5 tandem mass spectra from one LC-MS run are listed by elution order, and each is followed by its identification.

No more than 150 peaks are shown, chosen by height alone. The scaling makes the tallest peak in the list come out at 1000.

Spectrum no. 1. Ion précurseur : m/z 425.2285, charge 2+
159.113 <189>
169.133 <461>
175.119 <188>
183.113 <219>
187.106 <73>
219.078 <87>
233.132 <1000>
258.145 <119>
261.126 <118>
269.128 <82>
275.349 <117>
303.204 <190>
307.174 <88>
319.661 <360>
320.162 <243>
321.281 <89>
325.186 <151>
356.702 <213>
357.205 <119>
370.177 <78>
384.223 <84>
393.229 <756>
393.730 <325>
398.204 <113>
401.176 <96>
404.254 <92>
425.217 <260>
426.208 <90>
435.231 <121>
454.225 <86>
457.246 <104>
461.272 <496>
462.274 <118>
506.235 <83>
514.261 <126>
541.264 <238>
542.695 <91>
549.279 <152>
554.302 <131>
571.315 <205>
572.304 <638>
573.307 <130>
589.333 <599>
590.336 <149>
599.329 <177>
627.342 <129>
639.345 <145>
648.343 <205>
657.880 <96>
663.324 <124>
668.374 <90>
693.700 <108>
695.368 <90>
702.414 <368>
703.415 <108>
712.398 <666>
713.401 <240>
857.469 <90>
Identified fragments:
* 303.20 = y3 +GVK
* 404.25 = y4 +T
* 461.27 = y5 +G
* 589.33 = y6 +Q
* 702.41 = y7 +L
* 261.13 = b2 +M(+15.99)L
* 571.32 = y6-H2O
* 572.30 = y6-NH3
* 325.19 = b3-CH4SO
* 639.35 = b7-CH4SO
* 233.13 = a2
* 393.23 = prec-CH4SO++
* 258.15 = int. TGV
* 393.73 = prec-CH4SO++ 13C
* 462.27 = y5 13C
* 573.31 = y6-NH3 13C
* 590.34 = y6 13C
* 703.42 = y7 13C
Proposed peptide: M(+15.99)LQGTGVK
Probability: 99%
PTMs: oxidation on M1
Monoisotopic mass: 848.4426 Da
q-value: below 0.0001
Neutral mass: 848.442 Da

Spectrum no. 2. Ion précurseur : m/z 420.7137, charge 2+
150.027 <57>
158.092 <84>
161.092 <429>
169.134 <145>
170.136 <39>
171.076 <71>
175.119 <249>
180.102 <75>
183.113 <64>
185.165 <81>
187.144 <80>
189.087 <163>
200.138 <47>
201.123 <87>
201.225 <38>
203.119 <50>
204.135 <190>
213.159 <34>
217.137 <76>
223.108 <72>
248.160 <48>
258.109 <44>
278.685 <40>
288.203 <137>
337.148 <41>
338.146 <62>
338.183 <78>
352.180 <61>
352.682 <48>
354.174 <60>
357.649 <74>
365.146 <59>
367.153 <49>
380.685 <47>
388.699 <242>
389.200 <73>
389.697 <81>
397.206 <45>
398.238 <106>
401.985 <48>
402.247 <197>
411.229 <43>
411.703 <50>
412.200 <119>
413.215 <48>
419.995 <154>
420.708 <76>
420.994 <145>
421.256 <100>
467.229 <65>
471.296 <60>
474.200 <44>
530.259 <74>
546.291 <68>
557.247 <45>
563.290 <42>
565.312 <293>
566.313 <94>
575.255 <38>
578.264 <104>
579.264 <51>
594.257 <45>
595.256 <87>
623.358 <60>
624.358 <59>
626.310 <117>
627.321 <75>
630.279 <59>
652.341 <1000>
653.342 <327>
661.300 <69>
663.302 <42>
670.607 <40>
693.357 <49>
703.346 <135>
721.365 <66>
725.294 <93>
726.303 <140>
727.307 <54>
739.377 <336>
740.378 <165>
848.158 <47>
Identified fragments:
* 175.12 = y1 +R
* 288.20 = y2 +L
* 402.25 = y3 +N
* 565.31 = y4 +Y
* 652.34 = y5 +S
* 739.38 = y6 +S
* 189.09 = b2 +TS
* 158.09 = y1-NH3
* 721.37 = y6-H2O
* 171.08 = b2-H2O
* 258.11 = b3-H2O
* 161.09 = a2
* 412.20 = prec-NH3++
* 365.15 = int. SYN
* 566.31 = y4 13C
* 653.34 = y5 13C
* 740.38 = y6 13C
Proposed peptide: TSSYNLR
Probability: 99%
PTMs: none
Monoisotopic mass: 839.4137 Da
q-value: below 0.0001
Neutral mass: 839.413 Da

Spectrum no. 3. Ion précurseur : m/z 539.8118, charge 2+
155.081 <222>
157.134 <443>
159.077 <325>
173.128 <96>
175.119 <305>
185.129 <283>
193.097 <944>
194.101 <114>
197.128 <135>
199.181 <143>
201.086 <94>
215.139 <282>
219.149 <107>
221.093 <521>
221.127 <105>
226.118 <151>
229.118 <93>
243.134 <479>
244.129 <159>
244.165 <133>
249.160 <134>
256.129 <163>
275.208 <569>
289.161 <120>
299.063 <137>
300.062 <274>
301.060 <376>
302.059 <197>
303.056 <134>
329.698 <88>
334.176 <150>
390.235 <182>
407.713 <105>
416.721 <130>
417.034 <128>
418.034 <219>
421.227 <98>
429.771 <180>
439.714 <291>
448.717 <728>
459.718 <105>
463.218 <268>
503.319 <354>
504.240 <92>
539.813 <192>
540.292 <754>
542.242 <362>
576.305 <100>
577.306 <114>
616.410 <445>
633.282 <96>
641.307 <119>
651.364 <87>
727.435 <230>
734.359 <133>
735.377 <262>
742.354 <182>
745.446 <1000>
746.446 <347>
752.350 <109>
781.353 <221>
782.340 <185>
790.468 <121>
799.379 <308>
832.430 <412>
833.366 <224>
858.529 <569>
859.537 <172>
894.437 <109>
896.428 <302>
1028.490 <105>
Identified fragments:
* 275.21 = y2 +KK
* 390.24 = y3 +D
* 503.32 = y4 +I
* 616.41 = y5 +I
* 745.45 = y6 +E
* 858.53 = y7 +I
* 429.77 = y7++
* 221.09 = b2 +GY
* 334.18 = b3 +I
* 463.22 = b4 +E
* 576.31 = b5 +I
* 727.44 = y6-H2O
* 193.10 = a2
* 539.81 = prec++
* 194.10 = a2 13C
* 746.45 = y6 13C
* 859.54 = y7 13C
Proposed peptide: GYIEIIDKK
Probability: 99%
PTMs: none
Monoisotopic mass: 1077.6070 Da
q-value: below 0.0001
Neutral mass: 1077.609 Da

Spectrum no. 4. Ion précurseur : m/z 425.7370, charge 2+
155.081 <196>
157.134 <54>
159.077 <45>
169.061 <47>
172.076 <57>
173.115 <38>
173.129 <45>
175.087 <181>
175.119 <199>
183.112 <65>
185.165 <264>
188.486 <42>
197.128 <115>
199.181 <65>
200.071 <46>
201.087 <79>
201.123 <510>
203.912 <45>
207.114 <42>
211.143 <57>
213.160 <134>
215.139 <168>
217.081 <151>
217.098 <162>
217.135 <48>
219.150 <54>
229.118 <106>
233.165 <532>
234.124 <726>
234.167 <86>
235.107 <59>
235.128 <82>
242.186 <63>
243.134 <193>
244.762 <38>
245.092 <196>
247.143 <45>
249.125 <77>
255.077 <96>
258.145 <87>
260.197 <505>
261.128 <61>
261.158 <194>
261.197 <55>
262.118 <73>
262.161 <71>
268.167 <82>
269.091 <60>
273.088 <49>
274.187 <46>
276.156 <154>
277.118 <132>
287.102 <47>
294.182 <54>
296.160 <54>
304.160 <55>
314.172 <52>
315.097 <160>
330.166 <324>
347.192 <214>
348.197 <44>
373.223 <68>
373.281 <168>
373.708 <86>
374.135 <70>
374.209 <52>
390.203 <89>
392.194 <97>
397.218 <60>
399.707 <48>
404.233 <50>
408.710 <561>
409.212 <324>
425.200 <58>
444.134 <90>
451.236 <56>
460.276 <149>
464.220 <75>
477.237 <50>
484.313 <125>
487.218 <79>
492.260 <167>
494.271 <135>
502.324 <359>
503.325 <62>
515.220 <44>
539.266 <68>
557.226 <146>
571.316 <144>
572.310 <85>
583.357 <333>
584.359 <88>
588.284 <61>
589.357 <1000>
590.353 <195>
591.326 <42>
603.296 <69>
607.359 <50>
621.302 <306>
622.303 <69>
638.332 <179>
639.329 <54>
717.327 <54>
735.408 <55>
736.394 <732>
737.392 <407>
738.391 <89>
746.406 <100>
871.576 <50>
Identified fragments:
* 260.20 = y2 +LK
* 373.28 = y3 +I
* 502.32 = y4 +E
* 589.36 = y5 +S
* 262.12 = b2 +NF
* 242.19 = y2-H2O
* 484.31 = y4-H2O
* 245.09 = b2-NH3
* 234.12 = a2
* 330.17 = int. SEI
* 477.24 = int. FSEI
* 235.13 = a2 13C
* 503.33 = y4 13C
Proposed peptide: NFSEILK
Probability: 90%
PTMs: none
Monoisotopic mass: 849.4596 Da
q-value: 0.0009
Neutral mass: 849.459 Da

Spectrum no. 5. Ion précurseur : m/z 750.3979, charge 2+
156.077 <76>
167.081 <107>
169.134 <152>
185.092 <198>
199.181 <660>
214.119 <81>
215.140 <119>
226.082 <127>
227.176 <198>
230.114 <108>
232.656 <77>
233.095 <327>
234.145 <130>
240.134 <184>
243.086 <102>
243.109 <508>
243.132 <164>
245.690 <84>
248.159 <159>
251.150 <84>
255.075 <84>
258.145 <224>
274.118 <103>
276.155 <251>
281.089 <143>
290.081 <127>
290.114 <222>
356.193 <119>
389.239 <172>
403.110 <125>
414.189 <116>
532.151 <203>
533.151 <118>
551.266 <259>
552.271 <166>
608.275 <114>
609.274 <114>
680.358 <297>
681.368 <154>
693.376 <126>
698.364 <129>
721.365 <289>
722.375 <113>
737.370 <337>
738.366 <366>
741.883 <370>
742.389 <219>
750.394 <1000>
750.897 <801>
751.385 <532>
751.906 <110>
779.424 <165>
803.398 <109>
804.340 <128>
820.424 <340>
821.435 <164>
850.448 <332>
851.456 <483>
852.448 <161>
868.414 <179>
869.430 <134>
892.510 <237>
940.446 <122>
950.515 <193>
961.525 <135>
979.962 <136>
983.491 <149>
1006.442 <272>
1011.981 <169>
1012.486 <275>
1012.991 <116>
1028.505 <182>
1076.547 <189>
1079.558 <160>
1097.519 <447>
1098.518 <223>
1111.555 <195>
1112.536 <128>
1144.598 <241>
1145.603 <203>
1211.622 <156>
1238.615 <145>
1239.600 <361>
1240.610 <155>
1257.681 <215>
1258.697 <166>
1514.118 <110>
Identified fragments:
* 276.16 = y2 +EK
* 389.24 = y3 +L
* 680.36 = y5 +YQ
* 779.42 = y6 +V
* 892.51 = y7 +L
* 1144.60 = y9 +DH
* 1257.68 = y10 +L
* 693.38 = y11++ +Q
* 243.11 = b2 +NQ
* 356.19 = b3 +L
* 608.28 = b5 +DH
* 721.37 = b6 +L
* 820.42 = b7 +V
* 983.49 = b8 +Y
* 1111.56 = b9 +Q
* 258.15 = y2-H2O
* 226.08 = b2-NH3
* 803.40 = b7-NH3
* 741.88 = prec-NH3++
* 750.39 = prec++
* 681.37 = y5 13C
* 722.38 = b6 13C
* 742.39 = prec-NH3++ 13C
* 750.90 = prec++ 13C
* 821.44 = b7 13C
* 1145.60 = y9 13C
Proposed peptide: NQLDHLVYQLEK
Probability: 99%
PTMs: none
Monoisotopic mass: 1498.7780 Da
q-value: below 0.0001
Neutral mass: 1498.781 Da

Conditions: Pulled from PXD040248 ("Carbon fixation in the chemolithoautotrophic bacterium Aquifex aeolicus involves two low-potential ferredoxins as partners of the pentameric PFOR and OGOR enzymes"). The sample derives from Aquifex aeolicus. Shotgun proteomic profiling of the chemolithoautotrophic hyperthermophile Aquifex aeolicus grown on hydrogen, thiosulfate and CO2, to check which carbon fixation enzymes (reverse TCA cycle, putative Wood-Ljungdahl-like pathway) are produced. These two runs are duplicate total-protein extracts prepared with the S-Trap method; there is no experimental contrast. Sample conditions: strain: VF5; material: cells; medium: SME mineral medium with thiosulfate under H2/CO2; time: late exponential phase; extract: total protein extract (5% SDS), S-Trap digestion. Protease for the digest: trypsin. Data were collected with HCD fragmentation on Q Exactive.